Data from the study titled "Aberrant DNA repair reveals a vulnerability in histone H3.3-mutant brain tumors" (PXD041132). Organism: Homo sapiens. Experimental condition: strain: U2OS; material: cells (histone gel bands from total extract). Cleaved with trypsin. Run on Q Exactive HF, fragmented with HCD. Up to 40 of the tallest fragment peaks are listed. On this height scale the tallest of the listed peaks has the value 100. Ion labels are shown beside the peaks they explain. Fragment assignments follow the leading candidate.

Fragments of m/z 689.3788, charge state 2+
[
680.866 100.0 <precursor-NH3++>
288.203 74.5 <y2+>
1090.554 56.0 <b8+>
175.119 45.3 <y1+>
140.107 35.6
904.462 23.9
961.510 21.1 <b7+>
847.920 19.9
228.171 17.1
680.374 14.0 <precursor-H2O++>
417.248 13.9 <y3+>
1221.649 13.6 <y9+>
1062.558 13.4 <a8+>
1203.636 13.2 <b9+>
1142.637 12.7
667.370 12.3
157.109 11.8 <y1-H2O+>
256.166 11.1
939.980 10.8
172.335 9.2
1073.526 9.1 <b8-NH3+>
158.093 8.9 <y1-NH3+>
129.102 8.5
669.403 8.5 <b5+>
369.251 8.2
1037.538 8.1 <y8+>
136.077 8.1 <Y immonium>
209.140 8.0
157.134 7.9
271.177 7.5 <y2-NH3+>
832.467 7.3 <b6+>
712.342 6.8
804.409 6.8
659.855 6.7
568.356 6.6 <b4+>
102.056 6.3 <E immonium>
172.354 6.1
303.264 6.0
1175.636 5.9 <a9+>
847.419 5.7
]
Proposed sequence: RK(+56.03)NITYEELR
Confidence: 90%
Mods: propionylation on K2
Formula: C60H100N18O19
Precursor mass error: +1.3 ppm
Share of listed intensity explained: 67%
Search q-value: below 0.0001